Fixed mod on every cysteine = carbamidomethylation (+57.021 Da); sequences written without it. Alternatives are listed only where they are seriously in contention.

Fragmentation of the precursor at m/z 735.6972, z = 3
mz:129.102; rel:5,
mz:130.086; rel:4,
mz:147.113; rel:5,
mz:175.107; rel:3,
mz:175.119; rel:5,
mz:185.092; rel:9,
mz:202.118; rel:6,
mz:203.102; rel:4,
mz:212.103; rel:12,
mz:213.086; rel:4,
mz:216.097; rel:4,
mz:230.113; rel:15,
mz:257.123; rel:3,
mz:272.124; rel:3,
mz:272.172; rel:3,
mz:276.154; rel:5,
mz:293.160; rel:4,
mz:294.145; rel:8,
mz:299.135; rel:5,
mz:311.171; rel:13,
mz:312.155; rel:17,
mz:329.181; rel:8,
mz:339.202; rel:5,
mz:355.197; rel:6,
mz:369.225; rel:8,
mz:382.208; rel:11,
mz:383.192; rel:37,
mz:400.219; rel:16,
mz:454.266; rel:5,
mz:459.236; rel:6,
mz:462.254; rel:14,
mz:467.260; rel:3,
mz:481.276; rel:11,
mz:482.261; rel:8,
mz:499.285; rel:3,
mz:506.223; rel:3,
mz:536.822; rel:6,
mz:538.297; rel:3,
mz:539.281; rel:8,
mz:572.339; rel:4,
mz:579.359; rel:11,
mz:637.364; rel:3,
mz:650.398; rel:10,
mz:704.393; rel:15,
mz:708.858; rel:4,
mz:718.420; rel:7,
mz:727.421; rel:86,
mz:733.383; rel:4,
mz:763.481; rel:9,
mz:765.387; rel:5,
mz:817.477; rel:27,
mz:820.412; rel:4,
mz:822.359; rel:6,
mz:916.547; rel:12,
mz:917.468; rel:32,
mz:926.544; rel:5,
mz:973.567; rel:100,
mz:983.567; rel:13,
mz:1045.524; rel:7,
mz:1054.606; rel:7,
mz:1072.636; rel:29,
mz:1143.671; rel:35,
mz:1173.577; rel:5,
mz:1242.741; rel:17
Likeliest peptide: TTSYAPSNPLQQPSSTATTPR
Certainty: fairly confident
PTMs: none | Calculated monoisotopic mass: 2204.0709 Da | Mass error: -0.5 ppm | Share of listed intensity explained: 12% | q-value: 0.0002 | Protein match: Uncharacterized protein (A0A0F7SXQ5) | Protein positions: 135-155 | Protein's organism: Phaffia rhodozyma | Residues the ladder does not order: S3-N8, P9-L10, S15-T19
Fragment assignments: 175.107 (a2) | 175.119 (y1) | 185.092 (b2-18) | 203.102 (b2) | 272.124 (b3-18) | 272.172 (y2) | 459.236 (y9^2) | 506.223 (b5-18) | 733.383 (y7) | 820.412 (y8) | 822.359 (b8) | 917.468 (y9) | 1045.524 (y10) | 1173.577 (y11)

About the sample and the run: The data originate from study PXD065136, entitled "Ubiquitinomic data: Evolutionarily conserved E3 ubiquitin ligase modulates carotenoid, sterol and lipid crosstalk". The analysed material came from Phaffia rhodozyma. Sample details: strain: CBS 6938; genotype: wild type; material: cells; time: 12 h culture; extract: K-ε-GG ubiquitin remnant peptide enrichment. Digestion: trypsin. Measured on Q Exactive HF-X (HCD).